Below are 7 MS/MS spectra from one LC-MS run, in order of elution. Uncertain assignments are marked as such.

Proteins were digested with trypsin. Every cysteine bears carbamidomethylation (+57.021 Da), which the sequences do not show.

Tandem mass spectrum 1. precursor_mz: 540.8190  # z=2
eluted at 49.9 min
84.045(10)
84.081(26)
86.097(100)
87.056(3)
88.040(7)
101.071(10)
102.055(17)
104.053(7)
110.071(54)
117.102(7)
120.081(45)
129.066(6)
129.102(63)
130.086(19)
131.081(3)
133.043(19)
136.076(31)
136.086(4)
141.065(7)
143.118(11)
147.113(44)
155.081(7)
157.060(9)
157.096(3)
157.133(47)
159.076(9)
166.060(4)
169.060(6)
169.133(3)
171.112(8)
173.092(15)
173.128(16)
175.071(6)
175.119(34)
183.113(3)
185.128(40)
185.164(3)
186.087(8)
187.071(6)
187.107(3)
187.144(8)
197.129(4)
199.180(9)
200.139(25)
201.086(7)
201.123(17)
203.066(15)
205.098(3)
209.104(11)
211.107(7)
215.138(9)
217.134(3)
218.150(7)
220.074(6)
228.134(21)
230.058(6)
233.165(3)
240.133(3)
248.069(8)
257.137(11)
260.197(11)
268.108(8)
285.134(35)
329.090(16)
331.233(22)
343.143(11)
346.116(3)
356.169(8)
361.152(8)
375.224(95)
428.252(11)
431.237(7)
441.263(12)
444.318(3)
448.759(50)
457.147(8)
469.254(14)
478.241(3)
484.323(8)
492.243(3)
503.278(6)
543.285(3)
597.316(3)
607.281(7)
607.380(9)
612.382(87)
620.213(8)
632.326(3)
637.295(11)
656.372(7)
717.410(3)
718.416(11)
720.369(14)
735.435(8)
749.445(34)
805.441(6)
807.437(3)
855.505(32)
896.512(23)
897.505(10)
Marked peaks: 175.119 is y1 +R; 484.323 is y4 +PIV; 612.382 is y6 +AG; 749.445 is y7 +H; 375.224 is y7 2+; 896.512 is y8 +F; 448.759 is y8 2+; 185.128 is b2 +AI; 469.254 is b4 +FH; 597.316 is b6 +AG; 157.133 is a2; 441.263 is a4; 101.071 is internal AG-CO; 129.066 is internal AG; 155.081 is internal GP; 209.104 is internal HA; 285.134 is internal FH; 356.169 is internal FHA; 86.097 is imm. L/I; 110.071 is imm. H; 120.081 is imm. F
Putative peptide: AIFHAGPIVR
Confidence: very strong
Calculated monoisotopic mass: 1079.6240 Da | Bonds covered: 5 of 9 | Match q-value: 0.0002 | Order taken from the database: A1-I2, A5-G6, P7-V9

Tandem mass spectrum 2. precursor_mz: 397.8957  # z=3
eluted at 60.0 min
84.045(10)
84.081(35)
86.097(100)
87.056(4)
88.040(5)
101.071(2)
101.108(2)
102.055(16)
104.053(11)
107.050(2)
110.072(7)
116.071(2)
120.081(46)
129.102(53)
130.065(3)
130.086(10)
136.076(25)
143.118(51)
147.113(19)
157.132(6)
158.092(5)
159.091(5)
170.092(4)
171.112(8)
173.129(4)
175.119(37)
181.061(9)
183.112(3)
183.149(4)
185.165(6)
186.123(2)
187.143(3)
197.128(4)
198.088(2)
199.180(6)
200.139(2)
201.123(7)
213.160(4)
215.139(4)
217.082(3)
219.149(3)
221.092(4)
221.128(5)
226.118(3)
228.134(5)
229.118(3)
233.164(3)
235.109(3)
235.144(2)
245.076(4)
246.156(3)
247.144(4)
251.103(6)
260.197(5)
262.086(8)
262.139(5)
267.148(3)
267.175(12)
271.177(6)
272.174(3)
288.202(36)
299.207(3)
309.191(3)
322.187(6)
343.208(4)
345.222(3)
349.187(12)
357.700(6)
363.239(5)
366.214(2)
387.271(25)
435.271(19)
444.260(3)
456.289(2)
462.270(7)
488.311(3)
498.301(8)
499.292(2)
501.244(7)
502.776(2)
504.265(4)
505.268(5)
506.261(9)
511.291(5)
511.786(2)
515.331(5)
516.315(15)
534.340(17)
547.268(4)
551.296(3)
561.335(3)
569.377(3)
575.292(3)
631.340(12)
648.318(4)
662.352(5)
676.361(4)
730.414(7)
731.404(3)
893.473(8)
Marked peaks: 175.119 is y1 +R; 288.202 is y2 +I; 387.271 is y3 +V; 516.315 is y4 +E; 631.340 is y5 +D; 730.414 is y6 +V; 893.473 is y7 +Y; 511.291 is y8 2+ +K; 171.112 is b2 +GI; 299.207 is b3 +K; 462.270 is b4 +Y; 561.335 is b5 +V; 676.361 is b6 +D; 158.092 is y1-NH3; 271.177 is y2-NH3; 498.301 is y4-H2O; 499.292 is y4-NH3; 502.776 is y8-NH3 2+; 444.260 is b4-H2O; 143.118 is a2; 185.165 is internal VI-CO; 201.123 is internal EV-CO; 213.160 is internal VI; 217.082 is internal DE-CO; 229.118 is internal EV; 245.076 is internal DE; 506.261 is internal KYVD; 84.045 is imm. E-H2O; 84.081 is imm. K-NH3; 86.097 is imm. L/I; 88.040 is imm. D; 101.108 is imm. K; 102.055 is imm. E; 136.076 is imm. Y
Putative peptide: GIKYVDEVIR
Confidence: very strong
Calculated monoisotopic mass: 1190.6659 Da | Bonds covered: 8 of 9 | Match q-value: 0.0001 | Order taken from the database: G1-I2

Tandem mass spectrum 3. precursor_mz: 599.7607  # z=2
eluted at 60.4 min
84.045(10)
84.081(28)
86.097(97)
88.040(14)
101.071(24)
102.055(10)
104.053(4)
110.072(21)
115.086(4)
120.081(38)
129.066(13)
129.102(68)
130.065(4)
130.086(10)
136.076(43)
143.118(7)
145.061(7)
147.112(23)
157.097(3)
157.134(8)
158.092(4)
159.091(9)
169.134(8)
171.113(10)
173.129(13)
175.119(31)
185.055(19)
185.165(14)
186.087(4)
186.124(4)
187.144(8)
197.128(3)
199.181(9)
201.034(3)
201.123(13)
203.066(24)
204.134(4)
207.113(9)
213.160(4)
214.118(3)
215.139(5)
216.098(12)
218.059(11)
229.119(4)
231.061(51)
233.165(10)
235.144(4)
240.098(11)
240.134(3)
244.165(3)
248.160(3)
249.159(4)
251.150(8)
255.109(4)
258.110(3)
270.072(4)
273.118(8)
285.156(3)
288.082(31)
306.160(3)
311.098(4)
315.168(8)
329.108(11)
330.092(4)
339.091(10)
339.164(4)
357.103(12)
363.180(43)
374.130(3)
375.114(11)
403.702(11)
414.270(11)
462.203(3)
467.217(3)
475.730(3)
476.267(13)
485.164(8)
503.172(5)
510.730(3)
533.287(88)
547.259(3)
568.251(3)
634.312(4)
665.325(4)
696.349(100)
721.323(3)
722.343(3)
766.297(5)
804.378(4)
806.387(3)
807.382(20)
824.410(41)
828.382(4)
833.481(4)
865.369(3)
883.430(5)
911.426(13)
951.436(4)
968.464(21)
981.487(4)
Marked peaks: 175.119 is y1 +R; 306.160 is y2 +M; 363.180 is y3 +G; 476.267 is y4 +L; 533.287 is y5 +G; 696.349 is y6 +Y; 824.410 is y7 +Q; 968.464 is y9 +GS; 231.061 is b2 +DD; 288.082 is b3 +G; 375.114 is b4 +S; 503.172 is b5 +Q; 158.092 is y1-NH3; 807.382 is y7-NH3; 951.436 is y9-NH3; 475.730 is y9-H2O 2+; 270.072 is b3-H2O; 357.103 is b4-H2O; 485.164 is b5-H2O; 88.040 is a1; 203.066 is a2; 143.118 is internal GL-CO; 145.061 is internal GS; 171.113 is internal GL; 216.098 is internal SQ; 255.109 is internal GSQ-H2O; 273.118 is internal GSQ; 84.045 is imm. Q-NH3; 86.097 is imm. L/I; 101.071 is imm. Q; 104.053 is imm. M; 136.076 is imm. Y
Putative peptide: DDGSQYGLGMR
Confidence: very strong
Calculated monoisotopic mass: 1197.5084 Da | Bonds covered: 9 of 10 | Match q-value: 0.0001 | Order taken from the database: none

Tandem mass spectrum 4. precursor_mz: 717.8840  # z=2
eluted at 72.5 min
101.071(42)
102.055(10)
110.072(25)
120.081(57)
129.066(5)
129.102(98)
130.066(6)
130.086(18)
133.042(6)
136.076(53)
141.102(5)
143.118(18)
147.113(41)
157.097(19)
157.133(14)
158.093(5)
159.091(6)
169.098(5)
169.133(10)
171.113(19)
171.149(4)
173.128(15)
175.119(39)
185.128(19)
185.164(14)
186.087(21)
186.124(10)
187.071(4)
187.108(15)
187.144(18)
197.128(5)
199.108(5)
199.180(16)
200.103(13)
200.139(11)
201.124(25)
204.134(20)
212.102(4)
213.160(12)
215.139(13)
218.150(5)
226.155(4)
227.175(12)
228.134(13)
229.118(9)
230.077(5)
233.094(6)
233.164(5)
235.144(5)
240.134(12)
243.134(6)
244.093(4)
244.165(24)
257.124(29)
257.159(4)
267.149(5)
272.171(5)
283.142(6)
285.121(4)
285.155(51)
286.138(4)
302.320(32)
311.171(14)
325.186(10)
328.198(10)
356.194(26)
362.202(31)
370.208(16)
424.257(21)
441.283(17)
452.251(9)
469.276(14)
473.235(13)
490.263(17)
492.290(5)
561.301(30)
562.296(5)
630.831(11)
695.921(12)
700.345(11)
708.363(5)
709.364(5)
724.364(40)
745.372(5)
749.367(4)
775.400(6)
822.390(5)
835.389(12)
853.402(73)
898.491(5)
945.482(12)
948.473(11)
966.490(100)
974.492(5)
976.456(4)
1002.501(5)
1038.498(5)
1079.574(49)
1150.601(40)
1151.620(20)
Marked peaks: 147.113 is y1 +K; 204.134 is y2 +G; 362.202 is y4 +GT; 490.263 is y5 +Q; 561.301 is y6 +A; 724.364 is y7 +Y; 853.402 is y8 +E; 966.490 is y9 +L; 1079.574 is y10 +L; 1150.601 is y11 +A; 157.097 is b2 +VG; 285.155 is b3 +Q; 356.194 is b4 +A; 469.276 is b5 +L; 130.086 is y1-NH3; 186.124 is y2-H2O; 187.108 is y2-NH3; 473.235 is y5-NH3; 835.389 is y8-H2O; 948.473 is y9-H2O; 630.831 is y12-H2O 2+; 267.149 is b3-H2O; 452.251 is b5-NH3; 129.102 is a2; 257.159 is a3; 328.198 is a4; 441.283 is a5; 709.364 is prec-NH3 2+; 157.133 is internal AL-CO; 158.093 is internal GQ-CO; 185.128 is internal AL; 186.087 is internal GQ; 199.180 is internal LL-CO; 200.103 is internal QA; 215.139 is internal LE-CO; 227.175 is internal LL; 243.134 is internal LE; 257.124 is internal GQA; 370.208 is internal GQAL; 101.071 is imm. Q; 102.055 is imm. E; 136.076 is imm. Y
Putative peptide: VGQALLEYAQGTGK
Confidence: very strong
Calculated monoisotopic mass: 1433.7514 Da | Bonds covered: 11 of 13 | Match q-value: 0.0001 | Order taken from the database: V1-G2, G11-T12

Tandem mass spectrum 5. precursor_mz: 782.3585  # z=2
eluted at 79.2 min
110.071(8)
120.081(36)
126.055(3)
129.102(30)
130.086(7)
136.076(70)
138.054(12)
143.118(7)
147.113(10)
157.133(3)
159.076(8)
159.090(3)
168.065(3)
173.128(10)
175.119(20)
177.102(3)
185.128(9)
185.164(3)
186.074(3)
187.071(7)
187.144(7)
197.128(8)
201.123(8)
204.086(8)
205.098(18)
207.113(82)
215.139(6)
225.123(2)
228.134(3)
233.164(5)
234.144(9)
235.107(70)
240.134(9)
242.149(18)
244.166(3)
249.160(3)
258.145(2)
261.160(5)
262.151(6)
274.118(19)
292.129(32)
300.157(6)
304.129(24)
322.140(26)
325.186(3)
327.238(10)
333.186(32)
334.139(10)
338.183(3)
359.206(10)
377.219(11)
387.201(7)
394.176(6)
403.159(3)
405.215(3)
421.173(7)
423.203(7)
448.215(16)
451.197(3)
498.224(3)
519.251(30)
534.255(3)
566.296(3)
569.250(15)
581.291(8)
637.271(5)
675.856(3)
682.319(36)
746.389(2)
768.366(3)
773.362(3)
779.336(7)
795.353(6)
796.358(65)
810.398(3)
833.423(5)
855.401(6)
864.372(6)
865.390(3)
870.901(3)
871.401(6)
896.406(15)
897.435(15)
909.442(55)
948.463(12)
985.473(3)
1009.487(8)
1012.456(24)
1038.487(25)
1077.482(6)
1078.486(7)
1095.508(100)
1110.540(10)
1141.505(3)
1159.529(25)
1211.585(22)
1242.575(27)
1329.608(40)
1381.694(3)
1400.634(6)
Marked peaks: 175.119 is y1 +R; 262.151 is y2 +S; 333.186 is y3 +A; 448.215 is y4 +D; 519.251 is y5 +A; 682.319 is y6 +Y; 796.358 is y7 +N; 909.442 is y8 +L; 1038.487 is y9 +E; 1095.508 is y10 +G; 1242.575 is y11 +F; 1329.608 is y12 +S; 1400.634 is y13 +A; 235.107 is b2 +YA; 322.140 is b3 +S; 779.336 is y7-NH3; 1078.486 is y10-NH3; 304.129 is b3-H2O; 451.197 is b4-H2O; 207.113 is a2; 159.076 is internal AS; 177.102 is internal FG-CO; 187.071 is internal GE; 205.098 is internal FG; 228.134 is internal LN; 274.118 is internal SFG-H2O; 292.129 is internal SFG; 300.157 is internal GEL; 334.139 is internal FGE; 421.173 is internal SFGE; 120.081 is imm. F; 136.076 is imm. Y
Putative peptide: YASFGELNYADASR
Confidence: very strong
Calculated monoisotopic mass: 1562.7001 Da | Bonds covered: 13 of 13 | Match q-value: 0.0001 | Order taken from the database: none

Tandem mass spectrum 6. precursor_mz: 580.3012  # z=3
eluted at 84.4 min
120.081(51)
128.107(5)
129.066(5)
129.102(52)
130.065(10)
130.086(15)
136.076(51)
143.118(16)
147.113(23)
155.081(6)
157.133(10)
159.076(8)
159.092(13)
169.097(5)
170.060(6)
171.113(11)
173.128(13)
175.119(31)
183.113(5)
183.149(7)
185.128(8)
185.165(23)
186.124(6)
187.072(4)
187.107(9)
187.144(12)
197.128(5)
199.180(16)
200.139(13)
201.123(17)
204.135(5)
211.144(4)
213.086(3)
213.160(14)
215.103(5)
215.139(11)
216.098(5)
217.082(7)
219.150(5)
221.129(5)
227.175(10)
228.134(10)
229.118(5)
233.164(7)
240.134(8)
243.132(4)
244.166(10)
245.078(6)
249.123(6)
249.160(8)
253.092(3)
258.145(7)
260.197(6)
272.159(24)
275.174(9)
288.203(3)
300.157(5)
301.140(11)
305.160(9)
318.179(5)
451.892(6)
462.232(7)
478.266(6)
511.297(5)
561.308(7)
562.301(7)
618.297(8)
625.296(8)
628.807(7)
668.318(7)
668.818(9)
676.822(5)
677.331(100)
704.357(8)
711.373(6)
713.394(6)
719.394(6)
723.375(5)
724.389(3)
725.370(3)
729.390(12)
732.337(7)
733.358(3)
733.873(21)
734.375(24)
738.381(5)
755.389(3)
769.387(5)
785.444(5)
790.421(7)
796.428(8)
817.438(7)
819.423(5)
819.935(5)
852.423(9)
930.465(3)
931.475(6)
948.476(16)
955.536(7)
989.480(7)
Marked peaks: -
Putative peptide: no confident match

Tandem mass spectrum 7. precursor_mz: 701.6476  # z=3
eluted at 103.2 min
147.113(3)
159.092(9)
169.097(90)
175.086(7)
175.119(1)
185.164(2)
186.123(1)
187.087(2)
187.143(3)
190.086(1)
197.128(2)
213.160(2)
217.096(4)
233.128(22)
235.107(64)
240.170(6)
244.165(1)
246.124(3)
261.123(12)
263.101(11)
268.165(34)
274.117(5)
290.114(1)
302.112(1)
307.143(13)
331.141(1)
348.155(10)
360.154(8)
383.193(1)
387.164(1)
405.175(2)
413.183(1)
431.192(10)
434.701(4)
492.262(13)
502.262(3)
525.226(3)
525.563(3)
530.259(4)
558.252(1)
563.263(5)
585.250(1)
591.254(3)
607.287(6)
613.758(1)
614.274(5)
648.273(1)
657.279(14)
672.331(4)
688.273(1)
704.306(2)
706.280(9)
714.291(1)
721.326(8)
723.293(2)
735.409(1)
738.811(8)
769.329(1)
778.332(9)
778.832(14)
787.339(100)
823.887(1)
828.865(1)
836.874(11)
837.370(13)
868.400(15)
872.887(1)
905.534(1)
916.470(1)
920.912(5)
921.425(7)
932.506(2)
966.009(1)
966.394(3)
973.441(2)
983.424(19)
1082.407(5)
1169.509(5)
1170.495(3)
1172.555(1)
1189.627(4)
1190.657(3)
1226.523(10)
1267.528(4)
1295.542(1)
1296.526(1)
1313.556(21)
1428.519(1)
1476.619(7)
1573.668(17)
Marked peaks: 147.113 is y1 +K; 307.143 is y2 +C; 492.262 is y4 +GK; 607.287 is y5 +D; 721.326 is y6 +N; 868.400 is y7 +F; 434.701 is y7 2+; 983.424 is y8 +D; 1169.509 is y9 +W; 585.250 is y9 2+; 1226.523 is y10 +G; 613.758 is y10 2+; 1313.556 is y11 +S; 657.279 is y11 2+; 1476.619 is y12 +Y; 738.811 is y12 2+; 1573.668 is y13 +P; 787.339 is y13 2+; 836.874 is y14 2+ +V; 920.912 is y16 2+ +PA; 263.101 is b2 +DF; 360.154 is b3 +P; 431.192 is b4 +A; 530.259 is b5 +V; 290.114 is y2-NH3; 704.306 is y6-NH3; 966.394 is y8-NH3; 1295.542 is y11-H2O; 1296.526 is y11-NH3; 648.273 is y11-H2O 2+; 778.332 is y13-H2O 2+; 778.832 is y13-NH3 2+; 413.183 is b4-H2O; 235.107 is a2; 502.262 is a5; 169.097 is internal PA; 186.123 is internal GK; 197.128 is internal VP; 233.128 is internal PY-CO; 261.123 is internal PY; 268.165 is internal PAV; 274.117 is internal WD-CO; 302.112 is internal WD; 331.141 is internal SGW; 348.155 is internal PYS; 405.175 is internal PYSG; 591.254 is internal PYSGW; 706.280 is internal PYSGWD; 159.092 is imm. W; 837.370 is y14 2+ isotope
Putative peptide: DFPAVPYSGWDFNDGKCK
Confidence: very strong
Calculated monoisotopic mass: 2101.9204 Da | Bonds covered: 15 of 17 | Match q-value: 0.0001 | Order taken from the database: D1-F2, G15-K16